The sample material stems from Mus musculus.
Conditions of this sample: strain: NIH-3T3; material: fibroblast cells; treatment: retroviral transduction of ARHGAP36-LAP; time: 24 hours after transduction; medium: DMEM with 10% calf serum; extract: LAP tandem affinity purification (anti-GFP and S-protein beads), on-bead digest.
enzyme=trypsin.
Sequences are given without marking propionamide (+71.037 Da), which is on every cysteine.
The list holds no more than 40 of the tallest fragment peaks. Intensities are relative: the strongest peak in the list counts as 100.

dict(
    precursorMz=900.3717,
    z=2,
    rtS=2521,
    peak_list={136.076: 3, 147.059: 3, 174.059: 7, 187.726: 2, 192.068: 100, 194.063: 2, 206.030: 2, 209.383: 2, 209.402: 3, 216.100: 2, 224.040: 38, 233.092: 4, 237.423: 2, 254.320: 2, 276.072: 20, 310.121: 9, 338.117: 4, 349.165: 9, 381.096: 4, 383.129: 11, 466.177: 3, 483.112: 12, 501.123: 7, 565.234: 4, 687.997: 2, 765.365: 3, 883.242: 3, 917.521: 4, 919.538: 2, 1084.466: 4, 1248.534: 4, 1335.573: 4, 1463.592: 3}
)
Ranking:
#1 CYQSYSTMSITDCR (high)
Mods: only the fixed ones
Calculated mass: 1798.7324 Da
Matched intensity: 15%
Bonds covered: 6 of 13
Protein match: Ribonuclease pancreatic (RNASE1, P61823)
Position in protein: 98-111
Organism: Bos taurus
Observed mass: 1798.729 Da
Cleavage: one end was not made by the enzyme
Order not shown by the fragments: C1-Y2, S4-Y5, S6-M8, S9-I10, T11-D12, C13-R14
Assignments: Y immonium at 136.076; a(1) at 147.059; a(2) at 310.121; b(2) at 338.117; y(2) at 349.165; b(3) at 466.177; y(4) at 565.234; y(6) at 765.365; y(9) at 1084.466